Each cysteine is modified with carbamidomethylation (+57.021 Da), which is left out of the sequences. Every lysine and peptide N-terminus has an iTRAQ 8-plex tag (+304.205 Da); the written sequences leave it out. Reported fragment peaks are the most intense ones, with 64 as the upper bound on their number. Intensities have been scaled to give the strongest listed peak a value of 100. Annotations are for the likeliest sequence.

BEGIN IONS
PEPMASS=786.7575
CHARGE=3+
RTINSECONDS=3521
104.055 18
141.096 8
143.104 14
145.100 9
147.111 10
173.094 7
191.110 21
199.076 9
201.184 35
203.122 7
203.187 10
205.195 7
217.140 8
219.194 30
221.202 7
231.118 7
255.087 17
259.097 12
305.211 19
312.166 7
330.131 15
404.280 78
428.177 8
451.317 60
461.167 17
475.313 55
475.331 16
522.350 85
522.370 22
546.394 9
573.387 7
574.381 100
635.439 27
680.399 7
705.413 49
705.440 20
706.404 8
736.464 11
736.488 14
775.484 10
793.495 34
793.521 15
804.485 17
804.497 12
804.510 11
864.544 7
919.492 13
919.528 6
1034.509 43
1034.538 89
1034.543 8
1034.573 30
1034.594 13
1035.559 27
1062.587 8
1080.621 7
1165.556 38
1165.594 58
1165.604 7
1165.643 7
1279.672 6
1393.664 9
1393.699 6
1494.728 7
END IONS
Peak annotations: 451.317 [y1], 522.350 [y2], 635.439 [y3], 736.488 [y4], 793.521 [y5], 864.544 [y6], 1080.621 [y8], 404.280 [b1], 475.313 [b2], 574.381 [b3], 705.440 [b4], 804.497 [b5], 919.528 [b6], 1034.543 [b7], 1165.594 [b8], 1393.699 [b10], 1494.728 [b11], 775.484 [y5-H2O], 546.394 [a3], 330.131 [int(VDD)], 461.167 [int(MVDD)], 104.055 [immonium M], 305.211 [whole tag]
Best candidate: VAVMVDDMIDTAGTIAK (99%)
Modifications: only the fixed ones
Monoisotopic mass: 2357.2796 Da
Mass error: -12.2 ppm
Order taken from the database: none

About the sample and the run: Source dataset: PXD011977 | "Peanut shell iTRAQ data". Sample organism: Arachis hypogaea. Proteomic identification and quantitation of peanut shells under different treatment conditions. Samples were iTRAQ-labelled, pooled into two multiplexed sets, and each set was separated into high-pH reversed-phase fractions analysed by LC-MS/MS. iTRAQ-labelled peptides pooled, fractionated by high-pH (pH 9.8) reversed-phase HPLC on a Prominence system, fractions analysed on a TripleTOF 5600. Experimental condition: run type: fraction series; material: shell; extract: high-pH reversed-phase peptide fraction; itraq channels: mixed treatment conditions. The proteins had been digested by trypsin. The spectra were recorded on TripleTOF 5600.